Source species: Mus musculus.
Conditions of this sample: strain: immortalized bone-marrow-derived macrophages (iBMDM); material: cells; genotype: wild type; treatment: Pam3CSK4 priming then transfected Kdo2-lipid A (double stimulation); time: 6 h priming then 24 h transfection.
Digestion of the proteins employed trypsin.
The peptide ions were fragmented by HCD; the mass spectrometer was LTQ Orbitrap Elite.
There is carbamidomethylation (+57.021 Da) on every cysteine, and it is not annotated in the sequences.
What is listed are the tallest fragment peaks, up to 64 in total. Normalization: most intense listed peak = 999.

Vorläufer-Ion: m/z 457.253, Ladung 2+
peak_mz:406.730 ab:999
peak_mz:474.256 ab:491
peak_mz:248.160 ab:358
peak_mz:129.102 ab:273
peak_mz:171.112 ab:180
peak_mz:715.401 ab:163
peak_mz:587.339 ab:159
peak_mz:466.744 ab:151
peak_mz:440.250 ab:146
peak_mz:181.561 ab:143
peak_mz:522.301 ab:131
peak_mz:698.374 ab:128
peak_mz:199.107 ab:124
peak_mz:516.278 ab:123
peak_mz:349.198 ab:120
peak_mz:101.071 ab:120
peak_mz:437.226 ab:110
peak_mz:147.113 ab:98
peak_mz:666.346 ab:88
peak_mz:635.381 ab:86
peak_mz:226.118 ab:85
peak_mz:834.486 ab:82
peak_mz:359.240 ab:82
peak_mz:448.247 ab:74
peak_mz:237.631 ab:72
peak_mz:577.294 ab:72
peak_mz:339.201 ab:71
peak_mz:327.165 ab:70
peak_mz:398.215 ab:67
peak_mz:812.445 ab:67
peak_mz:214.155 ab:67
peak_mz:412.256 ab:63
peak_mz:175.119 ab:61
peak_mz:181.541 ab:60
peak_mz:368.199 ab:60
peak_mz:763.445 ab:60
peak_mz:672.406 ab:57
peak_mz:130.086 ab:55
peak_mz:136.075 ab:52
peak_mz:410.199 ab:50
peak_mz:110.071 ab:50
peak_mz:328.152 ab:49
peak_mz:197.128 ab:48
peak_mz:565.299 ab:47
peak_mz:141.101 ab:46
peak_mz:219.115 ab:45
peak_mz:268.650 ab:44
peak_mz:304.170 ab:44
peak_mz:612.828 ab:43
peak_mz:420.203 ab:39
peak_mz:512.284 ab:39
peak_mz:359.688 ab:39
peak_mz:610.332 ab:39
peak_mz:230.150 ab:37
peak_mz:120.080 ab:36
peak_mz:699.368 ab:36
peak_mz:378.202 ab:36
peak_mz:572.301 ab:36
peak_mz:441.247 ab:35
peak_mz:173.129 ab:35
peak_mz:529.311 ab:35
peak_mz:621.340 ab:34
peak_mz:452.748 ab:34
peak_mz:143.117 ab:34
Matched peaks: {"y1 +K": 147.113, "y2 +T": 248.160, "y4 +PE": 474.256, "y4^2": 237.631, "y5 +I": 587.339, "y6 +Q": 715.401, "y7 +P": 812.445, "y7^2": 406.730, "b2 +TP": 199.107, "b3 +Q": 327.165, "b4 +I": 440.250, "b6 +PE": 666.346, "y1-H2O": 129.102, "y1-NH3": 130.086, "y2-H2O": 230.150, "y6-NH3": 698.374, "y6-H2O^2": 349.198, "y7-NH3^2": 398.215, "a2": 171.112, "a4": 412.256, "parent-H2O^2": 448.247, "int PQ": 226.118, "int PET": 328.152, "int PQI": 339.201, "int PQIPE": 565.299, "imm. Q": 101.071}
Candidates, best first:
1) TPQIPETK (99%)
Modifications: none
Matched intensity: 65%
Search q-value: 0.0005
From protein: Myb-binding protein 1A (Mybbp1a, Q7TPV4)
Position in protein: 489-496
Protein's organism: Mus musculus
Specificity: one end was not made by the enzyme
Stretches of unproven order: P5-E6